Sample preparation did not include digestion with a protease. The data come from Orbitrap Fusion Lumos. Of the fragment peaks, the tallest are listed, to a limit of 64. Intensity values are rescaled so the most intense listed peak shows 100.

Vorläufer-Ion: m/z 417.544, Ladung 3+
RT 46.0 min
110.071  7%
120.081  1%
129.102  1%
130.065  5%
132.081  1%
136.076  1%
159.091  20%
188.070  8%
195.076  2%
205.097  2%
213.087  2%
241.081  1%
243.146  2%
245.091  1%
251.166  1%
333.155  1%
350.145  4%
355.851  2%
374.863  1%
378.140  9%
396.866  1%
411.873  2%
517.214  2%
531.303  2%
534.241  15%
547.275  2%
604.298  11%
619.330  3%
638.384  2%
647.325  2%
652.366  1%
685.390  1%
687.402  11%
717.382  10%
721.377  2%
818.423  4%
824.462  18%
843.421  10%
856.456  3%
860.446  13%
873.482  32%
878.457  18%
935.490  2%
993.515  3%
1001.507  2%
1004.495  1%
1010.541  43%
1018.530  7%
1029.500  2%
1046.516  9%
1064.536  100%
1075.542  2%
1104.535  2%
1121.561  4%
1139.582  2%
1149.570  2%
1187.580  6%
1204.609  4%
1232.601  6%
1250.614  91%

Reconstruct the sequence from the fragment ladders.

The precursor appears at m/z 417.544 with charge 3+; its neutral mass is 1249.610 Da.

For the y series, read from the C-terminus and start from water plus a proton (19.018):
y1 205.097: +186.079 = W
y3 547.275: +342.178 = possibly R + W (order not shown)
y4 604.298: +57.023 = G
y5 717.382: +113.084 = L/I
y6 873.482: +156.100 = R
y7 1010.541: +137.059 = H
y8 1139.582: +129.041 = E
From the final y ion to the whole peptide (MH+): 111.04 = a stretch that the mass alone does not identify

The b series goes from the N-terminus, and its starting value is a proton (1.007):
b2 241.081: +240.074 = possibly C + H (order not shown)
b3 378.140: +137.059 = H
b4 534.241: +156.101 = R
b5 647.325: +113.084 = L/I
b7 860.446: +213.121 = possibly G + R, or N + V (order not shown)
b8 1046.516: +186.070 = W
Gap from the last b ion to MH+ - H2O: 186.09 = W

Given the precursor mass, the b ion at 860.446 and the y ion at 547.275 break bonds that are 156.10 apart: R

The steps fix <111.04>EHRLGRWW, where a mass stands for residues that they leave open. Read L as L or I.

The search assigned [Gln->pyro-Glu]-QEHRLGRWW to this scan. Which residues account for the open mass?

[Gln->pyro-Glu]-Q weighs 111.032, for the gap of 111.04.
Its calculated mass is 1249.610 Da, and the precursor gives 1249.610.

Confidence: secure, 99%
Fragment annotation:
1250.614 → p
1010.541 → y(7)
873.482 → y(6)
159.091 → immonium W
534.241 → b(4)
860.446 → b(7)
604.298 → y(4)
843.421 → b(7)-NH3
717.382 → y(5)
1046.516 → b(8)
378.140 → b(3)
110.071 → immonium H
1018.530 → a(8)
350.145 → a(3)
856.456 → y(6)-NH3
993.515 → y(7)-NH3
619.330 → a(5)
205.097 → y(1)
1139.582 → y(8)
1029.500 → b(8)-NH3
647.325 → b(5)
547.275 → y(3)
517.214 → b(4)-NH3
213.087 → a(2)
241.081 → b(2)